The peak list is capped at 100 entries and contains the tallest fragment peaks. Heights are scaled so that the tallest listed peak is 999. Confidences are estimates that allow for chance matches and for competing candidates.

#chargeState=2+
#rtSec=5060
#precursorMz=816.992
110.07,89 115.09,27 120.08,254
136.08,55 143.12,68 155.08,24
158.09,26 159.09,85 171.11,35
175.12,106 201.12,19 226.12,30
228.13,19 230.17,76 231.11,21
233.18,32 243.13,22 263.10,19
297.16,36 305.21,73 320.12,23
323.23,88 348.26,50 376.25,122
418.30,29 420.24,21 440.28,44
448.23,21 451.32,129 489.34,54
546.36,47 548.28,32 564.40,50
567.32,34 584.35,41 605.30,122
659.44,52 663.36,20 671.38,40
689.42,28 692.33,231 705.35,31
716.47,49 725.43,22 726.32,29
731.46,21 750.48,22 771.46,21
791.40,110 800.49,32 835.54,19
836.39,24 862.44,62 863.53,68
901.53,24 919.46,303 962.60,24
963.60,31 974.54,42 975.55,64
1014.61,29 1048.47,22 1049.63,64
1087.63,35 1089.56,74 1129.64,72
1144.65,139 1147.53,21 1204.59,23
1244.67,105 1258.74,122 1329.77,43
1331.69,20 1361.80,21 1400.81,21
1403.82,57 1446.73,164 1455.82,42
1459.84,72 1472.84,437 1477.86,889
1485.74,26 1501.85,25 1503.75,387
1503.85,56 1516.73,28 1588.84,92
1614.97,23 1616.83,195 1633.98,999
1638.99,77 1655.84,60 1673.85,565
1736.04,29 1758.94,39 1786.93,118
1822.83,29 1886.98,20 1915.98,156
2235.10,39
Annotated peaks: 175.12 y1 +R | 584.35 y5 | 671.38 y6 +S | 974.54 y9 +GFV | 1087.63 y10 +L | 1144.65 y11 +G | 376.25 b1 +(tmtpro)-A | 489.34 b2 +L | 546.36 b3 +G | 659.44 b4 +L | 716.47 b5 +G | 863.53 b6 +F | 962.60 b7 +V | 1049.63 b8 +S | 158.09 y1-NH3 | 567.32 y5-NH3 | 348.26 a1 | 835.54 a6 | 120.08 F immonium | 305.21 tag ion
Best hit: (tmtpro)-ALGLGFVSPAQLR (prob. 0.90)
Chemical formula: C69[13C]7H126N18[15N]2O19
Explained intensity: 15%
Cleavages seen: 9 of 12
Source protein: ATP synthase mitochondrial F1 complex assembly factor 1 (Predicted), isoform CRA_a (Atpaf1, A6JZ48)
Protein positions: 56-68
Organism: Rattus norvegicus
Neutral mass: 1631.969 Da
Residues the ladder does not order: P9-L12

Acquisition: Sample from Rattus norvegicus. Digestion protease: trypsin. Mass spectrometer used: Q Exactive HF.